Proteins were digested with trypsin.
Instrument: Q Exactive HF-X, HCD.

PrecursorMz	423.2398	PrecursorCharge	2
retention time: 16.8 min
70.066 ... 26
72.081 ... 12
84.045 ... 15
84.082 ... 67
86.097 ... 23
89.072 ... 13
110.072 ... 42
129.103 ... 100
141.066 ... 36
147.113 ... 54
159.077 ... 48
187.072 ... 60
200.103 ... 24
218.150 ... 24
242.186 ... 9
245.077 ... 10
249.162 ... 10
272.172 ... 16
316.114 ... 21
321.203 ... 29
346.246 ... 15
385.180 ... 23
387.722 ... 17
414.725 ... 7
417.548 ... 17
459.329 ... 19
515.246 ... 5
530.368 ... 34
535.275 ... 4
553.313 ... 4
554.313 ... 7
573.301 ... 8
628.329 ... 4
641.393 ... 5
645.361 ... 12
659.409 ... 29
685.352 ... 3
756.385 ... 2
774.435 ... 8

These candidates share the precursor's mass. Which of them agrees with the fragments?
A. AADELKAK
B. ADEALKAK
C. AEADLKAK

B, sequence ADEALKAK. b and y ions matched to peaks: 7 for A, 11 for B and 7 for C.

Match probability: 99%
Peak annotations:
ion	m/z
y1	147.11
y2	218.15
y3	346.25
y4	459.33
y5	530.37
y6	659.41
y7	774.44
y7^2	387.72
b2	187.07
b3	316.11
b6	628.33
y1-H2O	129.10
y6-H2O	641.39
y6-H2O^2	321.20
a2	159.08
prec-NH3^2	414.73
LK internal	242.19
DE internal	245.08
imm. E-H2O	84.05
imm. K-NH3	84.08
imm. L/I	86.10